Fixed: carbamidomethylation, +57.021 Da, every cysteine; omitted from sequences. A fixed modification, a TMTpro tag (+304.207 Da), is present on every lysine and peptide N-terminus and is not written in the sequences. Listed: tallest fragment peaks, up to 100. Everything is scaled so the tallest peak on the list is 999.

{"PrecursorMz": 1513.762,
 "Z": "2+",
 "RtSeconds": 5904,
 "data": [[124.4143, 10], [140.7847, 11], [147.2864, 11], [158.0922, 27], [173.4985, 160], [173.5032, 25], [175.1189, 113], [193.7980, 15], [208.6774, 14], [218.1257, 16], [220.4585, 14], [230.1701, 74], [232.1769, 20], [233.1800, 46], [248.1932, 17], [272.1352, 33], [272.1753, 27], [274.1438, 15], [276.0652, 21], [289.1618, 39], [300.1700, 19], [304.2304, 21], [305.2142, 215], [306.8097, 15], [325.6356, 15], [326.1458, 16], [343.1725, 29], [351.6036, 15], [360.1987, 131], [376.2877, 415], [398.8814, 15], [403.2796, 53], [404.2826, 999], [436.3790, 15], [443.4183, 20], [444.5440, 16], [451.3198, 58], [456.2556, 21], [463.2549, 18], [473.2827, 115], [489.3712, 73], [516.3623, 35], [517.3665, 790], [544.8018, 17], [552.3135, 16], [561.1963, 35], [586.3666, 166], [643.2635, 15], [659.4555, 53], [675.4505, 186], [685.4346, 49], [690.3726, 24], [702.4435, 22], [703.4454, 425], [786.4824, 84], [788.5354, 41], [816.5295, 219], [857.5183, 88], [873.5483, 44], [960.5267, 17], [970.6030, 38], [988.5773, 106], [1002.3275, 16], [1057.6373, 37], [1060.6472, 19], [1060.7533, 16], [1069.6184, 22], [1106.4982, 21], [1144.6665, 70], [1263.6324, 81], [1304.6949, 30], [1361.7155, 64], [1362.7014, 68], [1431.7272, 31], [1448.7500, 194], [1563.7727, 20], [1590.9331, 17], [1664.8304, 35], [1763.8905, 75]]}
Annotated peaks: 175.1189 [y1], 289.1618 [y2], 360.1987 [y3], 473.2827 [y4], 586.3666 [y5], 685.4346 [y6], 786.4824 [y7], 857.5183 [y8], 970.6030 [y9], 1057.6373 [y10], 1144.6665 [y11], 1304.6949 [y12], 1361.7155 [y13], 1448.7500 [y14], 1563.7727 [y15], 1664.8304 [y16], 1763.8905 [y17], 404.2826 [b1], 517.3665 [b2], 703.4454 [b3], 816.5295 [b4], 873.5483 [b5], 988.5773 [b6], 1263.6324 [b8], 1362.7014 [b9], 158.0922 [y1-NH3], 272.1352 [y2-NH3], 343.1725 [y3-NH3], 456.2556 [y4-NH3], 1431.7272 [y14-NH3], 376.2877 [a1], 489.3712 [a2], 675.4505 [a3], 788.5354 [a4], 272.1753 [internal-LW-CO], 276.0652 [internal-DC], 300.1700 [internal-LW], 305.2142 [whole tag]
Candidate sequences:
* VLWLGDCDVTDSGCSSLATVLLANR [0.99]
Formula: C123[13C]7H213N33[15N]2O43S2 | Theoretical neutral mass: 3025.5173 Da | Backbone bonds with an ion: 23 of 24 | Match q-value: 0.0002 | Protein: Ribonuclease inhibitor (Rnh1, P29315) | Protein positions: 369-393 | Organism: Rattus norvegicus | Neutral mass: 3025.509 Da | Order taken from the database: C7-D8

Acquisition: Sample: Rattus norvegicus. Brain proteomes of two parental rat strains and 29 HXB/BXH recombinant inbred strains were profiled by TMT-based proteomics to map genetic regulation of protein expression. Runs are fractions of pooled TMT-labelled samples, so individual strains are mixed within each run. Sample details: material: whole brain. The protein sample was treated with trypsin for digestion. Measured on Orbitrap Fusion (HCD).